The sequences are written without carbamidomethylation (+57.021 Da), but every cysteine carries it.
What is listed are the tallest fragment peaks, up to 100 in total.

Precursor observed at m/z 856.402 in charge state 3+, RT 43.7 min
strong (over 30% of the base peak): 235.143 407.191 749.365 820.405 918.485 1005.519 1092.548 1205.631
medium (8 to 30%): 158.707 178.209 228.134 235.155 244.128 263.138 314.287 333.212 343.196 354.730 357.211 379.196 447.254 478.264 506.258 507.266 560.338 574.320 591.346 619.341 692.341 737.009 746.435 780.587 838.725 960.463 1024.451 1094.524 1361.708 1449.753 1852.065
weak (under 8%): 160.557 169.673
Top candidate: QVINATGVWTDETQGM(ox)AGGQGQFR - 0.90
Formula: C108H167N33O38S
Cleavages seen: 6 of 23
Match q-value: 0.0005
Order not fixed by the main ion series: Q1-V2, I3-Q14, G15-M16, G19-Q20, G21-R24
Assignments:
507.266 → y4
692.341 → y6
749.365 → y7
820.405 → y8
1024.451 → y10
228.134 → b2
960.463 → y10-64

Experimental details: Derived from Mycolicibacterium smegmatis. Experimental condition: material: cells; genotype: CarD-FLAG; treatment: anhydrotetracycline induction; dose: 1 ng/mL anhydrotetracycline; time: stationary phase (24 h); medium: Middlebrook 7H9 with 0.2% glycerol and 0.05% Tween 80; extract: anti-FLAG immunoprecipitation eluate. The proteins underwent trypsin digestion. The mass spectrometer used was Orbitrap Fusion Lumos, with HCD as the fragmentation method.